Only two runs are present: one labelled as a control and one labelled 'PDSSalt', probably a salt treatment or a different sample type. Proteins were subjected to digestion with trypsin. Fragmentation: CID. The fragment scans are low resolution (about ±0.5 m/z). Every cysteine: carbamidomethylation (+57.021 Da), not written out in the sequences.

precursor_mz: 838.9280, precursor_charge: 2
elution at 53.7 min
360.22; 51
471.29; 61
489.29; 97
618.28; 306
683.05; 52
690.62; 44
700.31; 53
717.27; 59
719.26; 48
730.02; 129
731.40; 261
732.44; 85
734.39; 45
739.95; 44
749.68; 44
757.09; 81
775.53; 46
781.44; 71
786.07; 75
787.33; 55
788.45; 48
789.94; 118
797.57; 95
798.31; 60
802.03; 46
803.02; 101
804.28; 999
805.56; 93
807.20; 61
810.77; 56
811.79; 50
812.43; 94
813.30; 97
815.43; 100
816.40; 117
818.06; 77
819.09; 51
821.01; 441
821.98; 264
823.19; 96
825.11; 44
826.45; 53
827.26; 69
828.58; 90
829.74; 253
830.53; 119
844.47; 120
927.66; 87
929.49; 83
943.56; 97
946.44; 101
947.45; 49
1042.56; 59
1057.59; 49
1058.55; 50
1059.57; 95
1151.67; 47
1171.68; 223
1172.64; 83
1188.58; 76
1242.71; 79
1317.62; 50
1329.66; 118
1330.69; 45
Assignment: FAESANNVIIEEVNK (99%)
Molecular formula: C73H117N19O26
Monoisotopic mass: 1675.8417 Da
Mass error: -0.2 ppm
Cleavages seen: 11 of 14
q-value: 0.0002
Precursor neutral mass: 1675.841 Da
Labelled peaks: y3 = 360.22 | y4 = 489.29 | y5 = 618.28 | y6 = 731.40 | y7 = 844.47 | y8 = 943.56 | y9 = 1057.59 | y10 = 1171.68 | y11 = 1242.71 | y12 = 1329.66 | y13^2 = 730.02 | b7 = 734.39 | b9 = 946.44 | b10 = 1059.57 | b11 = 1188.58 | b12 = 1317.62 | y4-H2O = 471.29 | y7-H2O = 826.45 | b7-NH3 = 717.27 | b8-H2O = 815.43 | b8-NH3 = 816.40 | b9-NH3 = 929.49 | b10-NH3 = 1042.56 | parent-H2O^2 = 829.74 | y6+i = 732.44 | b9+i = 947.45 | y10+i = 1172.64 | y12+i = 1330.69